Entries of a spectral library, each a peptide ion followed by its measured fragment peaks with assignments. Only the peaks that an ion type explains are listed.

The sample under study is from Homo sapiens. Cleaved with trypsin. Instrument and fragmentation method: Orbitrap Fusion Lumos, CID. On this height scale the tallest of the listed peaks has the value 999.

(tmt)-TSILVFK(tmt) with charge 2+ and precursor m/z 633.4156
```text
390.255		49 a2
400.230		80 b2-H2O
418.239		347 b2
503.334		202 a3
513.313		141 b3-H2O
523.332		999 y2
531.326		720 b3
622.398		638 y3
624.376		616 precursor-H2O²⁺
644.400		621 b4
735.487		905 y4
743.463		780 b5
848.586		323 y5
890.563		288 b6
935.603		557 y6
```
Match confidence: very strong, 99%

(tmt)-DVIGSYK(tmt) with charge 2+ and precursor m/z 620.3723
```text
376.284		336 y1
416.264		205 a2
444.262		541 b2
539.343		173 y2
557.364		646 b3
611.389		501 precursor-H2O²⁺
614.379		131 b4
683.384		999 y4
846.479		67 b6-H2O
895.552		469 y6
```
Match confidence: strong, 90%
Competing matches: (tmt)-DVLGYSK(tmt) (very weak, 5%)